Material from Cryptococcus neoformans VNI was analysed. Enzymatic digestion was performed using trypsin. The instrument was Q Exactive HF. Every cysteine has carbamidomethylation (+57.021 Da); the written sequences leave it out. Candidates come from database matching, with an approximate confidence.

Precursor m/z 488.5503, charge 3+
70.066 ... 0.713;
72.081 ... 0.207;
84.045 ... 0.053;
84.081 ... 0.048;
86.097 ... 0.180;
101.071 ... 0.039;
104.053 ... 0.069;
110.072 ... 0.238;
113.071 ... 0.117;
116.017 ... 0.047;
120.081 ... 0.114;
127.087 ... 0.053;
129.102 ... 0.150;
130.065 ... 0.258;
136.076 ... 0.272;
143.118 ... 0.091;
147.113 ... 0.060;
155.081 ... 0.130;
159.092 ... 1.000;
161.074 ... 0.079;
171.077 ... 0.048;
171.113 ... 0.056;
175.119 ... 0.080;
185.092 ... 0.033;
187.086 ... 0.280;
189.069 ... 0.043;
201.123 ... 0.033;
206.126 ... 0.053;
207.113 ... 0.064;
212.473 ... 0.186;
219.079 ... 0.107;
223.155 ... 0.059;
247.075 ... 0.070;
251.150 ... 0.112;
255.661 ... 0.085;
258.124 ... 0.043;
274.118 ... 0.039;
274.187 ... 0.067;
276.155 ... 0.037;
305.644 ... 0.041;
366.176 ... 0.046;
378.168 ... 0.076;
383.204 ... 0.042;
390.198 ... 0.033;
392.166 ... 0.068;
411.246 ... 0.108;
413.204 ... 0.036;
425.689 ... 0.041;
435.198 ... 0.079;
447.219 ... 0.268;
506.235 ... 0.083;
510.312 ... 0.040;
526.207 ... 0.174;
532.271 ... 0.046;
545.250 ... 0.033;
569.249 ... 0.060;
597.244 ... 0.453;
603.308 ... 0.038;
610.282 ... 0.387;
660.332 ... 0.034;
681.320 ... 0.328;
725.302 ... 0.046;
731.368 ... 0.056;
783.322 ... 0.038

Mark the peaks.
147.113: y1 +K | 276.155: y2 +E | 390.198: y3 +N | 447.219: y4 +G | 610.282: y5 +Y | 305.644: y5²⁺ | 681.320: y6 +A | 251.150: b2 +HI | 366.176: b3 +D | 526.207: b4 +C | 597.244: b5 +A | 783.322: b6 +W | 392.166: b6²⁺ | 129.102: y1-H2O | 187.086: y3-NH3²⁺ | 425.689: y7-NH3²⁺ | 223.155: a2 | 569.249: a5 | 258.124: AW internal | 84.045: Imm-E-H2O | 84.081: Imm-K-NH3 | 86.097: Imm-L/I | 110.072: Imm-H | 136.076: Imm-Y | 159.092: Imm-W

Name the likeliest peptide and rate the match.
  HIDCAWAYGNEK: 0.99

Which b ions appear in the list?
b2, b3, b4, b5 and b6.

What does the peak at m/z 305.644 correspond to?
m/z 305.644 is assigned as y5²⁺, that is, the last 5 residues (YGNEK), charge 2+.

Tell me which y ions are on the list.
y1, y2, y3, y4, y5 and y6.